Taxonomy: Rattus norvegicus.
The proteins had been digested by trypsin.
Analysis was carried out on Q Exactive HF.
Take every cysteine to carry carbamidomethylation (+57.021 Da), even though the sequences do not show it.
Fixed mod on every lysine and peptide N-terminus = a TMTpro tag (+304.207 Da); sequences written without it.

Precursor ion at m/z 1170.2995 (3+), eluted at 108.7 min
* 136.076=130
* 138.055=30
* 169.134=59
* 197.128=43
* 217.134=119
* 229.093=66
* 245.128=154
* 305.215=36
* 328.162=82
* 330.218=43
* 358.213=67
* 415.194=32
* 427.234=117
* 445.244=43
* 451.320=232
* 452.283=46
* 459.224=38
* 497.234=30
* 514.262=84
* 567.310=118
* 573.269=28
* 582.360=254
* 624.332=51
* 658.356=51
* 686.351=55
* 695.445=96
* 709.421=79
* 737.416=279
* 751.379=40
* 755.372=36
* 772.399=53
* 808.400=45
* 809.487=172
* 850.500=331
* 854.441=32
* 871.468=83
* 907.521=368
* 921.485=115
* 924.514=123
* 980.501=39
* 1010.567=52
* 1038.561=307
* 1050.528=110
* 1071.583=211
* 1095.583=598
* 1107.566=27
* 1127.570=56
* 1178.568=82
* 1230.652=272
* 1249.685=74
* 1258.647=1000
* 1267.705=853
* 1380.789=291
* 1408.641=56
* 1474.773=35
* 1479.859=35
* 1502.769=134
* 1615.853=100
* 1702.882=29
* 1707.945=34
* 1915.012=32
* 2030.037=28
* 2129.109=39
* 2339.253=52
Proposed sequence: FDGILGMGYPFISVNNVLPVFDNLMK
Match probability: 99%
PTMs: only the fixed ones
Elemental formula: C152[13C]14H256N32[15N]4O42S2
Matched intensity: 88%
Backbone bonds with an ion: 23 of 25
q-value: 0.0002
Protein's organism: Rattus norvegicus
Assigned peaks:
- 451.320: y1
- 582.360: y2
- 695.445: y3
- 809.487: y4
- 924.514: y5
- 1071.583: y6
- 1267.705: y8
- 1380.789: y9
- 1479.859: y10
- 1707.945: y12
- 452.283: b1
- 567.310: b2
- 624.332: b3
- 737.416: b4
- 850.500: b5
- 907.521: b6
- 1038.561: b7
- 1095.583: b8
- 1258.647: b9
- 1502.769: b11
- 1615.853: b12
- 1702.882: b13
- 2030.037: b16
- 2129.109: b17
- 2339.253: b19
- 1249.685: y8-H2O
- 709.421: a4
- 1010.567: a7
- 1230.652: a9
- 1474.773: a11
- 169.134: int PV-CO
- 197.128: int PV
- 217.134: int PF-CO
- 229.093: int NN
- 245.128: int PF
- 328.162: int VNN
- 358.213: int PFI
- 415.194: int SVNN
- 427.234: int VNNV
- 445.244: int PFIS
- 459.224: int PVFD
- 573.269: int PVFDN
- 658.356: int PFISVN
- 686.351: int PVFDNL
- 136.076: immonium Y
- 305.215: cleaved tag